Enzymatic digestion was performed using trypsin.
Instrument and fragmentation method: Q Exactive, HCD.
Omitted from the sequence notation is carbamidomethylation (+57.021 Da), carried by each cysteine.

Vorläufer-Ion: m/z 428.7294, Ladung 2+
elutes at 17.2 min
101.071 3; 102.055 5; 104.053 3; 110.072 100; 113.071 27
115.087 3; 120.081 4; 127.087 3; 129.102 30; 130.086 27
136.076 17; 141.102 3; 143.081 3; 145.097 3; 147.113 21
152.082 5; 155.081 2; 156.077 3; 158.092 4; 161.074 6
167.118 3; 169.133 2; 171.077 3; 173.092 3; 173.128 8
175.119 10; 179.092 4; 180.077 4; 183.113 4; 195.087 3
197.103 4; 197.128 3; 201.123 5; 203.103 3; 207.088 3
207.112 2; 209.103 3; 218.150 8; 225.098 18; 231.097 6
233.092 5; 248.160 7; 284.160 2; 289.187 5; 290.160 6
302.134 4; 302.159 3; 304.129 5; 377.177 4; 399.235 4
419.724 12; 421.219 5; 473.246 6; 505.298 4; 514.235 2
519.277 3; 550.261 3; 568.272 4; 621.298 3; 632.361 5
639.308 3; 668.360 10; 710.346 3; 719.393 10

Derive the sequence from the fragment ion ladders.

The neutral mass of the precursor (m/z 428.7294, 2+) is 855.444 Da.

Reading from the C-terminal end, the y series starts at water plus a proton (19.018):
y1 147.113: +128.095 = K
y2 218.150: +71.037 = A
y3 289.187: +71.037 = A
y5 519.277: +230.090 = possibly E + T, or M + V (order not shown)
y6 632.361: +113.084 = L/I
y7 719.393: +87.032 = S
Spacing between the final y ion and MH+: 137.06 = H

b ladder from the N-terminus, baseline proton = 1.007:
b2 225.098: +224.091 = possibly H + S (order not shown)
b(n) 568.272: +343.174 = residues not identified by this step
b(n) 639.308: +71.036 = A
b(n) 710.346: +71.038 = A
Delta (MH+ - H2O - last b): 128.09 = K

From these steps alone: HSL[gap 230.090]AAK. L is written for L/I.

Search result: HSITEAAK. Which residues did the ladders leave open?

Gap 230.090 -> TE (230.090)
The peptide's calculated mass is 855.445 Da.

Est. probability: 99%
Peak identities: 110.07 -> Imm-H | 129.10 -> y1-H2O | 130.09 -> y1-NH3 | 147.11 -> y1 | 225.10 -> b2 | 419.72 -> precursor-H2O++ | 719.39 -> y7 | 218.15 -> y2 | 231.10 -> int TE | 201.12 -> y2-NH3 | 102.06 -> Imm-E | 289.19 -> y3 | 632.36 -> y6 | 421.22 -> b4-H2O | 197.10 -> a2 | 302.13 -> int TEA | 568.27 -> b5 | 519.28 -> y5 | 207.09 -> b2-H2O | 550.26 -> b5-H2O | 710.35 -> b7 | 143.08 -> int AA | 639.31 -> b6 | 621.30 -> b6-H2O | 115.09 -> int AA-CO | 203.10 -> int TE-CO